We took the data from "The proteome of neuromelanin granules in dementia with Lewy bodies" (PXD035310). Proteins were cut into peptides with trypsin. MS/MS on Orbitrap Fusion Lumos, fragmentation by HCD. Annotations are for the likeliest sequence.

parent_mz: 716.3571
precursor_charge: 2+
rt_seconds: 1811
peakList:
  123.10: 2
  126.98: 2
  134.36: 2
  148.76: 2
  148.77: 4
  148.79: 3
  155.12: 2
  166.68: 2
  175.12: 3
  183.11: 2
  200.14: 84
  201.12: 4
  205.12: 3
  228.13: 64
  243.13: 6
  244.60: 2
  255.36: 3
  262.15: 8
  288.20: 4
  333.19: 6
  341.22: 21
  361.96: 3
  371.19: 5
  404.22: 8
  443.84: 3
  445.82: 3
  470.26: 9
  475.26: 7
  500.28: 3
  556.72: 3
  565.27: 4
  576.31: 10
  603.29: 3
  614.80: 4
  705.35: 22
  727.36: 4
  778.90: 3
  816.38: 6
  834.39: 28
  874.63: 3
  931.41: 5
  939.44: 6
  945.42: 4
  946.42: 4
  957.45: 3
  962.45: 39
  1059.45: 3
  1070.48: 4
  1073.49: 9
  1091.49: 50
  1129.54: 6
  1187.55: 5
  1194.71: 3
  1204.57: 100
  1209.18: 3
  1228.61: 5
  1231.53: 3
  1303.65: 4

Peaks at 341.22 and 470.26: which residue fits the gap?
The interval measures 129.04 and matches glutamate (E), residue mass 129.04.

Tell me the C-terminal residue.
Arginine (R)

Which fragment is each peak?
y1 175.12
a2 200.14
b2 228.13
int. LE 243.13
y2 262.15
y3 333.19
b3 341.22
int. LEQ 371.19
y4 404.22
b4 470.26
y5 475.26
y6 576.31
y7 705.35
b6 727.36
y8-H2O 816.38
y8 834.39
b8-H2O 939.44
y9-NH3 945.42
y9-NH3 iso1 946.42
b8 957.45
y9 962.45
y10-H2O 1073.49
y10 1091.49
y11-NH3 1187.55
y11 1204.57
y12 1303.65

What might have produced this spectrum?
[Carbamidomethyl]-AVLEQEETAAASR
Certainty: fairly confident

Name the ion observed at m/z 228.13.
Assignment for m/z 228.13: b2, i.e. the first 2 residues (AV), charge 1+.

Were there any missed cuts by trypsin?
No missed cleavages.